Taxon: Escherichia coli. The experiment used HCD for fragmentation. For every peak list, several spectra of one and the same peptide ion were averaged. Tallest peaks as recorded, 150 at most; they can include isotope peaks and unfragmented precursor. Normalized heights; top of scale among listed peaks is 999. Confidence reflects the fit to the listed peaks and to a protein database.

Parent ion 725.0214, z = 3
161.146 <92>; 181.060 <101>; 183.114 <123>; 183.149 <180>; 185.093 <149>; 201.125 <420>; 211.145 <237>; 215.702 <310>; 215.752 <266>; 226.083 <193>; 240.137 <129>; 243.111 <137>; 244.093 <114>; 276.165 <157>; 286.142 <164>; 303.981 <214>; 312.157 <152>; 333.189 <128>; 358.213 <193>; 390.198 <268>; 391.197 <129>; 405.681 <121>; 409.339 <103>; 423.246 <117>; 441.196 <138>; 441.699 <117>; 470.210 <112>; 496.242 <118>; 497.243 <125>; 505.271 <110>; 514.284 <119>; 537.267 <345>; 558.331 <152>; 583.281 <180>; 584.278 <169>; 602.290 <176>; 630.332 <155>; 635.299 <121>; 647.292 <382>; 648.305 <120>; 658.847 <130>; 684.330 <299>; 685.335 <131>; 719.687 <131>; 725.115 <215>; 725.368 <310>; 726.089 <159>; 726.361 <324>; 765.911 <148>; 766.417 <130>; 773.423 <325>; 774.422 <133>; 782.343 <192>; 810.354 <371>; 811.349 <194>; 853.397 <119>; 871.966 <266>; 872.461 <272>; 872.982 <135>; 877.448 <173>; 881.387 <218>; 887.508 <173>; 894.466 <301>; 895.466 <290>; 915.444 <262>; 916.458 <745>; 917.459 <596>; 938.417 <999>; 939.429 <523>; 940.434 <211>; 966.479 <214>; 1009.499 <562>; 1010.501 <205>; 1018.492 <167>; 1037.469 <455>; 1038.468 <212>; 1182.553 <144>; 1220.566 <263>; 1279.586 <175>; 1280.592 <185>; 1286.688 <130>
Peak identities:
938.417 b9+
1009.499 a10+
939.429 b9+ isotope
1037.469 b10+
647.292 b6+
810.354 b7+
537.267 y4+
894.466 y7+
684.330 y5+
895.466 y7+ isotope
390.198 y3+
881.387 b8+
1038.468 b10+ isotope
940.434 b9+ 2nd isotope
1010.501 a10+ isotope
811.349 b7+ isotope
358.213 internal PLF
1280.592 b12+ isotope
583.281 b11++
1279.586 b12+
877.448 y7-NH3+
441.196 b8++
685.335 y5+ isotope
391.197 internal YAGV
405.681 b7++
648.305 b6+ isotope
853.397 a8+
496.242 y8-NH3++
441.699 b8++ isotope
244.093 y2-H2O+
Candidates:
* RSMNTGYAGVQNPLFFKEN (0.99)
Modified residues: none; Elemental formula: C96H145N27O29S; Monoisotopic mass: 2172.0422 Da; Explained intensity: 44%; Backbone bonds with an ion: 10 of 18; Protein match: NAD(P) transhydrogenase subunit beta (pntB, P0AB67); Organism: Escherichia coli